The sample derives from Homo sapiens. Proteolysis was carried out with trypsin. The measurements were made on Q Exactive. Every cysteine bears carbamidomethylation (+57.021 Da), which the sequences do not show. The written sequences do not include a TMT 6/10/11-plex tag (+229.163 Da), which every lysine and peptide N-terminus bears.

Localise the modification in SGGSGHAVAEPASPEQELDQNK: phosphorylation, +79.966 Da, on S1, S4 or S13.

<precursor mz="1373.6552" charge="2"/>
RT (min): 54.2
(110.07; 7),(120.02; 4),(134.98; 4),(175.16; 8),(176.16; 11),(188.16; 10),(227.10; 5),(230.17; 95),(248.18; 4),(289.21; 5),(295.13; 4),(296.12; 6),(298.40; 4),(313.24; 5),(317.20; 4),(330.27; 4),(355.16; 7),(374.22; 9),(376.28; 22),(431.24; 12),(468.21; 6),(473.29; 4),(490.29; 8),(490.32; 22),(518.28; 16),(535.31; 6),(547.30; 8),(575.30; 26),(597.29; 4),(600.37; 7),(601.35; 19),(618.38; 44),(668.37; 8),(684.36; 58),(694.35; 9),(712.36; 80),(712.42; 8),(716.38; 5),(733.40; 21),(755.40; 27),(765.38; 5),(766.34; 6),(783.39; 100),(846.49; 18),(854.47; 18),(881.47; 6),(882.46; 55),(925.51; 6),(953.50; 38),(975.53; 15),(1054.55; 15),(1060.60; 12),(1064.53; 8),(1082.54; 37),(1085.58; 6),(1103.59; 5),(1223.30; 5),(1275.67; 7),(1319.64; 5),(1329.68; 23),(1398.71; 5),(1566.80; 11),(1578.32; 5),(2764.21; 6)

The signal assigned to b6 at 712.36, b7 at 783.39 and b8 at 882.46 is compatible with S13 and not with S4. Looking at b6 at 712.36, b7 at 783.39 and b8 at 882.46, the match is with S13, not with S1. Result: site S13, SGGSGHAVAEPAS(ph)PEQELDQNK.

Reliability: 99%
What each peak is:
| m/z | ion |
|---|---|
| 376.28 | y1 |
| 490.32 | y2 |
| 618.38 | y3 |
| 733.40 | y4 |
| 846.49 | y5 |
| 975.53 | y6 |
| 1103.59 | y7 |
| 1329.68 | y9 |
| 317.20 | b1 |
| 374.22 | b2 |
| 431.24 | b3 |
| 518.28 | b4 |
| 575.30 | b5 |
| 712.36 | b6 |
| 783.39 | b7 |
| 882.46 | b8 |
| 953.50 | b9 |
| 1082.54 | b10 |
| 473.29 | y2-NH3 |
| 600.37 | y3-H2O |
| 601.35 | y3-NH3 |
| 716.38 | y4-NH3 |
| 1085.58 | y7-H2O |
| 1398.71 | y10-H3PO4 |
| 1566.80 | y12-H3PO4 |
| 694.35 | b6-H2O |
| 765.38 | b7-H2O |
| 1064.53 | b10-H2O |
| 289.21 | a1 |
| 490.29 | a4 |
| 547.30 | a5 |
| 684.36 | a6 |
| 755.40 | a7 |
| 854.47 | a8 |
| 1054.55 | a10 |
| 227.10 | int EP |
| 355.16 | int PEQ |
| 597.29 | int PEQEL |
| 110.07 | imm. H |
| 230.17 | whole tag |